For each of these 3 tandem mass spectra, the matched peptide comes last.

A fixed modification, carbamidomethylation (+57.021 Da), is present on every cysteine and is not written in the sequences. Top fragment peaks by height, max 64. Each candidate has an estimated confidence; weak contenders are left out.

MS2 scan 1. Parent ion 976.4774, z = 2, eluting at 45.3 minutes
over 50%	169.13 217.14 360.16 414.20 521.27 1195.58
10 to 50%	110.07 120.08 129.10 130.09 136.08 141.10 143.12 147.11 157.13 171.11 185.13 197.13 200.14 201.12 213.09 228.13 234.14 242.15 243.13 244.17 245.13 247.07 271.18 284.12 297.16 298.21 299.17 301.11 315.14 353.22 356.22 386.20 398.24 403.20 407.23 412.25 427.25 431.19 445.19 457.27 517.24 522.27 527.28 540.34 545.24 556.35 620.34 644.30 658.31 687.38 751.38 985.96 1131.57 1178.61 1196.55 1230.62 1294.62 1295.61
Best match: IMDAGGLVSDEIMVNM(+15.99)IK (very strong, 99%)
Theoretical neutral mass: 1950.9465 Da
Bond coverage: 10 of 17
Peak identities: y1-H2O = 129.10 | y1-NH3 = 130.09 | y1 = 147.11 | a2 = 217.14 | internal GGL = 228.13 | b2 = 245.13 | internal AGGL = 299.17 | internal DAGG = 301.11 | b3 = 360.16 | y3 = 407.23 | internal SDEI = 445.19 | y4-CH4SO = 457.27 | a6 = 517.24 | y4 = 521.27 | b6 = 545.24 | y5-CH4SO = 556.35 | y5 = 620.34 | b7 = 658.31 | y6-CH4SO = 687.38 | y6 = 751.38 | y10-CH4SO = 1131.57 | y10 = 1195.58 | y11 = 1294.62 | y11 isotope = 1295.61

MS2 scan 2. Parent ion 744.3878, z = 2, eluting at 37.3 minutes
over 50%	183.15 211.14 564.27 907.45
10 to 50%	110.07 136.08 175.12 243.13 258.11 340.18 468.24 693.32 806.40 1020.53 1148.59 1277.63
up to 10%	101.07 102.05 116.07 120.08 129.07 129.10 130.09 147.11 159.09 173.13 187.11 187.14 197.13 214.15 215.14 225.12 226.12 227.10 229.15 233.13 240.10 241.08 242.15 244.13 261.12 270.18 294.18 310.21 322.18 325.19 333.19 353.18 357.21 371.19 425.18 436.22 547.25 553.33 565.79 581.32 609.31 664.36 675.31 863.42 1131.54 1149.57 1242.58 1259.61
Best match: PLEQLTLEPYER (very strong, 99%)
Theoretical neutral mass: 1486.7668 Da
Bond coverage: 8 of 11
Peak identities: imm. Q = 101.07 | imm. E = 102.05 | imm. Y = 136.08 | y1 = 175.12 | a2 = 183.15 | internal LT-CO = 187.14 | internal LT-H2O = 197.13 | b2 = 211.14 | internal QL-CO = 214.15 | internal LT = 215.14 | internal LE-H2O = 225.12 | internal EP = 227.10 | internal PY-CO = 233.13 | internal EQ-H2O = 240.10 | internal QL = 242.15 | internal LE = 243.13 | internal EQ = 258.11 | internal PY = 261.12 | b3-H2O = 322.18 | b3 = 340.18 | internal LEQ = 371.19 | b4 = 468.24 | y4-NH3 = 547.25 | a5 = 553.33 | y4 = 564.27 | y9-H2O++ = 565.79 | b5 = 581.32 | b6-H2O = 664.36 | y5 = 693.32 | y6 = 806.40 | y7 = 907.45 | y8 = 1020.53 | y9 = 1148.59 | y10 = 1277.63

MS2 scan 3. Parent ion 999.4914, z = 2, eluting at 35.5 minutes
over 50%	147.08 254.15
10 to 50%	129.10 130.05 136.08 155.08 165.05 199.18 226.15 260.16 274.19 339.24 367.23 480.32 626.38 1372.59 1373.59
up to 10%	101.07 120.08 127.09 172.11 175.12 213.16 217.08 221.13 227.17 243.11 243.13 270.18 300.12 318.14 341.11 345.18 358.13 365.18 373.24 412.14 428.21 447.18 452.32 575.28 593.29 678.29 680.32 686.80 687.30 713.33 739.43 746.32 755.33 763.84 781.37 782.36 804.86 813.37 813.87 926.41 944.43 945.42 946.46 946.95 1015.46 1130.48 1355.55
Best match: KSETFSTYADNQPGVLIQ (very strong, 99%)
Theoretical neutral mass: 1996.9742 Da
Bond coverage: 12 of 17
Peak identities: imm. Q = 101.07 | imm. F = 120.08 | internal PG-CO = 127.09 | y1-NH3 = 130.05 | imm. Y = 136.08 | y1 = 147.08 | internal PG = 155.08 | internal LI-CO = 199.18 | internal VL = 213.16 | internal SE = 217.08 | internal LI = 227.17 | internal NQ = 243.11 | y2-NH3 = 243.13 | internal PGV = 254.15 | y2 = 260.16 | internal GVL = 270.18 | b3 = 345.18 | internal DNQ = 358.13 | internal PGVL = 367.23 | y3 = 373.24 | b4-H2O = 428.21 | internal PGVLI = 480.32 | b5-H2O = 575.28 | b5 = 593.29 | y6 = 626.38 | b12-NH3++ = 678.29 | b6 = 680.32 | b12++ = 686.80 | b12++ isotope = 687.30 | b14-NH3++ = 755.33 | b14++ = 763.84 | b7 = 781.37 | b15-NH3++ = 804.86 | b15++ = 813.37 | b15++ isotope = 813.87 | b8-H2O = 926.41 | b8 = 944.43 | b9 = 1015.46 | b10 = 1130.48 | b12-NH3 = 1355.55 | b12 = 1372.59 | b12 isotope = 1373.59

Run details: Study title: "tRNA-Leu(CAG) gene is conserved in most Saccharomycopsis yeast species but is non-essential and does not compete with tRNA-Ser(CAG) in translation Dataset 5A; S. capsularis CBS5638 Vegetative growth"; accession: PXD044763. Sample: Saccharomycopsis capsularis. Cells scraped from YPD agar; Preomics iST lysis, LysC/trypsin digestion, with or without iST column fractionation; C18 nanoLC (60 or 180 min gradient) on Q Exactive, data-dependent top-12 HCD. Sample conditions: strain: CBS5638; material: cells; time: 3 days (vegetative growth); medium: YPD agar. The protein sample was treated with trypsin for digestion. Mass spectrometer: Q Exactive. Fragmentation method: HCD.